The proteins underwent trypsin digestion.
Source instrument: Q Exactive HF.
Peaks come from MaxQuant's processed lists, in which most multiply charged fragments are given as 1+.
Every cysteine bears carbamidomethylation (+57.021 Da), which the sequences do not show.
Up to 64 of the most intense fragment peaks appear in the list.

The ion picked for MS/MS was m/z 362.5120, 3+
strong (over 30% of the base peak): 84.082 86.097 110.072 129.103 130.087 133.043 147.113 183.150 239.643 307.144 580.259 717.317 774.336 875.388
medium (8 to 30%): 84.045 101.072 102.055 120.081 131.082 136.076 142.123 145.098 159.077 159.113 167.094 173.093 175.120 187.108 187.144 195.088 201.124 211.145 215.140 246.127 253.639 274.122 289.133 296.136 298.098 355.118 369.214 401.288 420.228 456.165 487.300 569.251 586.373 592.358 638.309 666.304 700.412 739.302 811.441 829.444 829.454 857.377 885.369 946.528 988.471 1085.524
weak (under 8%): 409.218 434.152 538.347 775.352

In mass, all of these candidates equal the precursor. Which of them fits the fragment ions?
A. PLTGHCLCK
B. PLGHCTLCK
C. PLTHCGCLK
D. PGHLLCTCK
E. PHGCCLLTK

Chosen: A (PLTGHCLCK). Per candidate, the matched b and y ions number 12 for A, 7 for B, 7 for C, 3 for D and 2 for E.

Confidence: 99%
Assignments:
* 84.082 = immonium K-NH3
* 86.097 = immonium L/I
* 110.072 = immonium H
* 129.103 = y_1-H2O
* 130.087 = y_1-NH3
* 131.082 = internal TG-CO
* 133.043 = immonium C(cam)
* 147.113 = y_1
* 159.077 = internal TG
* 167.094 = internal GH-CO
* 183.150 = a_2
* 187.144 = internal LT-CO
* 195.088 = internal GH
* 211.145 = b_2
* 215.140 = internal LT
* 246.127 = internal CL-CO
* 253.639 = b_5²⁺
* 274.122 = internal CL
* 289.133 = y_2-H2O
* 296.136 = internal TGH
* 298.098 = internal HC
* 307.144 = y_2
* 355.118 = internal GHC
* 369.214 = b_4
* 409.218 = internal LTGH
* 420.228 = y_3
* 434.152 = internal CLC
* 456.165 = internal TGHC
* 580.259 = y_4
* 638.309 = a_6
* 666.304 = b_6
* 717.317 = y_5
* 774.336 = y_6
* 857.377 = y_7-H2O
* 875.388 = y_7
* 988.471 = y_8
* 1085.524 = p